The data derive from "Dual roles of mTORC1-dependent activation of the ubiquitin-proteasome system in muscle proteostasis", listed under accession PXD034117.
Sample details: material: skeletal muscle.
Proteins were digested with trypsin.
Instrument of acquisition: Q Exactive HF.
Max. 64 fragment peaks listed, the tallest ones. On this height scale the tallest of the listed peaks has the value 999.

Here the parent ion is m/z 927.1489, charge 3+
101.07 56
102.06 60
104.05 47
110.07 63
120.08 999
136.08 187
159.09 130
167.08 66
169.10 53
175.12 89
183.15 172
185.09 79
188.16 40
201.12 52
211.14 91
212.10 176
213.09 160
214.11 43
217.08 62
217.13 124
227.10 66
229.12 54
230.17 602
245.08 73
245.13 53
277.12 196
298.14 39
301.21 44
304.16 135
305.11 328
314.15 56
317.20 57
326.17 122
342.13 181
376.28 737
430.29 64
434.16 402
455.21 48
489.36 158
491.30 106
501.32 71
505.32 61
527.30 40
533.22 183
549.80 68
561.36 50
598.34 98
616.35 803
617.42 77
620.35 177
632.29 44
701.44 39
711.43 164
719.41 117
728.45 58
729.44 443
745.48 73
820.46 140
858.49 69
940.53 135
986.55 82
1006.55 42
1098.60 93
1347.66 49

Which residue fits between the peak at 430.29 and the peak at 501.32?
Spacing 71.03 -> alanine (A), residue mass 71.04.

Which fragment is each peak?
y1 376.28, y2 491.30, y3 620.35, y4 719.41, y5 820.46, y9 1347.66, b1 317.20, b2 430.29, b3 501.32, b4 616.35, b5 729.44, b7 940.53, b4-H2O 598.34, b5-H2O 711.43, a5 701.44, internal-LP-CO 183.15, internal-PD-CO 185.09, internal-TV 201.12, internal-LP 211.14, internal-PN 212.10, internal-PD 213.09, internal-DE-CO 217.08, internal-PF-CO 217.13, internal-DL 229.12, internal-DE 245.08, internal-PF 245.13, internal-DLP 326.17, internal-PDE 342.13, imm. E 102.06, imm. F 120.08, imm. W 159.09, cleaved tag 230.17

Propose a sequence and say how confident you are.
[TMT6plex]-SLADLPNFTPFPDEWTVEDK[TMT6plex]
Confidence: near certain
Runners-up: n/a